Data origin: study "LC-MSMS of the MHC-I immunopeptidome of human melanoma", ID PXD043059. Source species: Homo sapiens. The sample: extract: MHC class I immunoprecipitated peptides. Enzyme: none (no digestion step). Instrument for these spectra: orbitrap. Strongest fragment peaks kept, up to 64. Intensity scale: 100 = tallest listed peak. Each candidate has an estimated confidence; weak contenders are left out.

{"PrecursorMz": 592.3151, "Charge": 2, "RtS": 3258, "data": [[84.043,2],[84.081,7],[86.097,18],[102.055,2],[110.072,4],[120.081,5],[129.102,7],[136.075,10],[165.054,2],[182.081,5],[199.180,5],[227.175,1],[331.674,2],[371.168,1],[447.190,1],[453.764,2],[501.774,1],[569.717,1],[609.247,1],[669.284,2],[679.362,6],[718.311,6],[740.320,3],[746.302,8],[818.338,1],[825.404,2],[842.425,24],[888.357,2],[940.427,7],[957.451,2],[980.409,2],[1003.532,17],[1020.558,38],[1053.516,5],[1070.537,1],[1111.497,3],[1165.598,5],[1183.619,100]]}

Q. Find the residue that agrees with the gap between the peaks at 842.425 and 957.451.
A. The peaks are 115.026 apart, matching aspartate (D) with residue mass 115.027.

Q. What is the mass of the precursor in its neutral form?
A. 1182.616 Da; that is (m/z − 1.00728) times 2.

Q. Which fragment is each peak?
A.
86.097  immonium L/I
120.081  immonium F
136.075  immonium Y
182.081  y1
199.180  a2
227.175  b2
501.774  b8(2+)
825.404  y6-NH3
842.425  y6
940.427  y7-NH3
957.451  y7
1053.516  y8-NH3
1070.537  y8
1183.619  prec

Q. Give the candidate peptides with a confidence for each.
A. ILDSRRFNY, 98%

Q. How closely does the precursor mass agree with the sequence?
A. Error in ppm: +0.9 (calculated m/z 592.3146).